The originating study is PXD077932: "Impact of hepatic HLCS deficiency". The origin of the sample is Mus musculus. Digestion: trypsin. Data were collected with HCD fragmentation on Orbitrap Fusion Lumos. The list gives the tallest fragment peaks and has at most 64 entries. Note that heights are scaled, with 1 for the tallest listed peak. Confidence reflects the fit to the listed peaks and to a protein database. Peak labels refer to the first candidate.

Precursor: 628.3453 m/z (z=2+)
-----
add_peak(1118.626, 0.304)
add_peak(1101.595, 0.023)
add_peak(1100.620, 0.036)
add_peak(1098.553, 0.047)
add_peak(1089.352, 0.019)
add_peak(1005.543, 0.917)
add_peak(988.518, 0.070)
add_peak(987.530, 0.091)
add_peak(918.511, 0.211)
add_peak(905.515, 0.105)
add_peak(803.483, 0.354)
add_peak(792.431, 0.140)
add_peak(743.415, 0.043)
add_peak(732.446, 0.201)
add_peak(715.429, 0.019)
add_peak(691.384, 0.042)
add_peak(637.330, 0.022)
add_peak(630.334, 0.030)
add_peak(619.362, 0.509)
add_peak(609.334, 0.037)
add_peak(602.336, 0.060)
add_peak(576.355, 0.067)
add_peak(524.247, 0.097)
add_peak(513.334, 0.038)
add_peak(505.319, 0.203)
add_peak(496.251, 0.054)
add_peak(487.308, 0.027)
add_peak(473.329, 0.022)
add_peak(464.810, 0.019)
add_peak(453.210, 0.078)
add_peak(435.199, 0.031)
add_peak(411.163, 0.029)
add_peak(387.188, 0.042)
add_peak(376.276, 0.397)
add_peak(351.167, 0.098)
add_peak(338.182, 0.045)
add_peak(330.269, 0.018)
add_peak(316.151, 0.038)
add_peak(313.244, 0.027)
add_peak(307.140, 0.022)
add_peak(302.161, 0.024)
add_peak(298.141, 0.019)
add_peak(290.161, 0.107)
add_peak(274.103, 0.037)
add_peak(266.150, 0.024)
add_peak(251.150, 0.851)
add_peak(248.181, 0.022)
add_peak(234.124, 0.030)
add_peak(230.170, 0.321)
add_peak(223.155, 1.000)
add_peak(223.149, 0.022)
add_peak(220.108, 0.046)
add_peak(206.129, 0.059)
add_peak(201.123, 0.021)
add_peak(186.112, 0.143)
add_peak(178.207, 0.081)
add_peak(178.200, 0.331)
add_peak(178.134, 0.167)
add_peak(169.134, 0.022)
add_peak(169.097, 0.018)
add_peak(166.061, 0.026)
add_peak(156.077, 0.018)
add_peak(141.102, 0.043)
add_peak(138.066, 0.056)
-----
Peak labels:
376.276	y1
505.319	y2
619.362	y3
732.446	y4
803.483	y5
918.511	y6
1005.543	y7
1118.626	y8
251.150	b2
338.182	b3
453.210	b4
524.247	b5
637.330	b6
487.308	y2-H2O
602.336	y3-NH3
987.530	y7-H2O
988.518	y7-NH3
1100.620	y8-H2O
1101.595	y8-NH3
435.199	b4-H2O
223.155	a2
496.251	a5
609.334	a6
201.123	int LS
274.103	int SDA
298.141	int LSD-H2O
316.151	int LSD
387.188	int LSDA
230.170	tag ion
Call: HLSDAINEK[+229.1629]
Assignment confidence: firm
Molecular formula: C51[13C]4H91N14[15N]O18 | Theoretical neutral mass: 1254.6771 Da | Precursor mass error: -0.8 ppm | Matched intensity: 75% | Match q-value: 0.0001 | Protein: Mitochondrial inner membrane m-AAA protease component AFG3L2 (Afg3l2, Q8JZQ2) | Taxon: Mus musculus | Measured neutral mass: 1254.676 Da